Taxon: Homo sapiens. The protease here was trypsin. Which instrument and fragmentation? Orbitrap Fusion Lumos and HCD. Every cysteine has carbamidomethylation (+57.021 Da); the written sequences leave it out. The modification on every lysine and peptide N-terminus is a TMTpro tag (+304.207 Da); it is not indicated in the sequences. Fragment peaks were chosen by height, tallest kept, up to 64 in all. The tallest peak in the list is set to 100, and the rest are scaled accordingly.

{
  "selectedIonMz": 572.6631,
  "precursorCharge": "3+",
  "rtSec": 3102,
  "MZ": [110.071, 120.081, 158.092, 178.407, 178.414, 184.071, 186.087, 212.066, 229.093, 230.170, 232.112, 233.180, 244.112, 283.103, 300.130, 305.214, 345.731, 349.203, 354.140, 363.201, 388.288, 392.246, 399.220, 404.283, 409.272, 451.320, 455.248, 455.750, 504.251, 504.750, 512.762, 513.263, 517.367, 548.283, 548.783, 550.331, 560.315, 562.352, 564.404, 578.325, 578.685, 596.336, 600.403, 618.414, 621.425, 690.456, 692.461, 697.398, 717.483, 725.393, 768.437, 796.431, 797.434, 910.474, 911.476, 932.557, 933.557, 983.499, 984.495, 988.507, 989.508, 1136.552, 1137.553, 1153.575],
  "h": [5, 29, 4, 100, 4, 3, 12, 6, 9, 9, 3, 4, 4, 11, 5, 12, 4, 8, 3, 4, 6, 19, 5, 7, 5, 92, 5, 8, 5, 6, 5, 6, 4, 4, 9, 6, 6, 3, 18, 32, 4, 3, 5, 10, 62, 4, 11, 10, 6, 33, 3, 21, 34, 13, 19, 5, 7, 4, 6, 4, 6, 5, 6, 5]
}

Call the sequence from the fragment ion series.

Precursor record: m/z 572.6631 | charge 3+ | neutral mass 1714.967 Da.

y series from the C-terminal end, starting value H2O + H+ (19.018):
y1 451.320: +432.302 = K(+304.21)
y2 564.404: +113.084 = L/I
y3 621.425: +57.021 = G
y4 692.461: +71.036 = A
Going from the last y ion to the whole peptide (MH+): 1023.51 = an unresolved gap

b ladder from the N-terminus, baseline proton = 1.007:
b1 392.246: +391.239 = S with the terminal +304.21
b2 578.325: +186.079 = W
b3 725.393: +147.068 = F
b4 796.431: +71.038 = A
b5 910.474: +114.043 = N

From b 910.474, y 692.461 and the neutral mass: 114.05 = N

We match the spectrum to SWFANNAGLK, calculated mass 1714.965 Da. The mass differences alone cannot distinguish L from I.

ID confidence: 99%
Ion assignments: 451.32 y1; 564.40 y2; 621.43 y3; 692.46 y4; 392.25 b1; 578.33 b2; 725.39 b3; 796.43 b4; 910.47 b5; 560.32 b2-H2O; 550.33 a2; 697.40 a3; 768.44 a4; 158.09 internal AN-CO; 186.09 internal AN; 229.09 internal NN; 300.13 internal ANN; 120.08 imm. F; 305.21 cleaved tag